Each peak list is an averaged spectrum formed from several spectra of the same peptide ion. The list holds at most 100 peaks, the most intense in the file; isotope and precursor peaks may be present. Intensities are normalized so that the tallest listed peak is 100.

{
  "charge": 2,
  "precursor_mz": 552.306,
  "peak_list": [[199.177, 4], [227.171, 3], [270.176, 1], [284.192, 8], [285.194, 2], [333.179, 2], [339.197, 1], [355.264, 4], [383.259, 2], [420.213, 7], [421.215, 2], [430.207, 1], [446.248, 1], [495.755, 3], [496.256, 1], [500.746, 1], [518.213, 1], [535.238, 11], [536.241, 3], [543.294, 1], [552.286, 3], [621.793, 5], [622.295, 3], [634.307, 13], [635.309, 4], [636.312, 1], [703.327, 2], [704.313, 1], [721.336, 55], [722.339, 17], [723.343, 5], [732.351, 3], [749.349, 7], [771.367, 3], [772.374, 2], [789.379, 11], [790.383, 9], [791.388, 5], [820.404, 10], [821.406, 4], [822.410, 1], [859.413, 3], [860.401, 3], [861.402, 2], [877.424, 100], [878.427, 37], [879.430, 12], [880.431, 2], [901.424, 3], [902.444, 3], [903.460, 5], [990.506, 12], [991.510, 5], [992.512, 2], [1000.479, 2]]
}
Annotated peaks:
| m/z | ion |
|---|---|
| 333.18 | y3 +TGR |
| 420.21 | y4 +S |
| 535.24 | y5 +D |
| 634.31 | y6 +V |
| 721.34 | y7 +S |
| 820.40 | y8 +V |
| 877.42 | y9 +G |
| 990.51 | y10 +I |
| 495.76 | y10^2+ |
| 227.17 | b2 +II |
| 284.19 | b3 +G |
| 383.26 | b4 +V |
| 518.21 | y5-NH3 |
| 703.33 | y7-H2O |
| 704.31 | y7-NH3 |
| 859.41 | y9-H2O |
| 860.40 | y9-NH3 |
| 430.21 | y9-H2O^2+ |
| 199.18 | a2 |
| 355.26 | a4 |
| 543.29 | precursor-H2O^2+ |
| 270.18 | internal IGV |
| 285.19 | b3 M+1 |
| 421.22 | y4 M+1 |
| 496.26 | y10^2+ M+1 |
| 536.24 | y5 M+1 |
| 635.31 | y6 M+1 |
| 636.31 | y6 M+2 |
| 722.34 | y7 M+1 |
| 723.34 | y7 M+2 |
| 821.41 | y8 M+1 |
| 822.41 | y8 M+2 |
| 861.40 | y9-NH3 M+1 |
| 878.43 | y9 M+1 |
| 879.43 | y9 M+2 |
| 880.43 | y9 M+3 |
| 991.51 | y10 M+1 |
| 992.51 | y10 M+2 |
First choice: IIGVSVDSTGR
Confidence: 99%
Could also be: -
Mods: none
Chemical formula: C46H82N14O17
Monoisotopic mass: 1102.5982 Da
Backbone bonds with an ion: 8 of 10
Residues whose order the peaks leave open: T9-R11

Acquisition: Organism of origin: Zea mays. The peptide ions were fragmented by CID.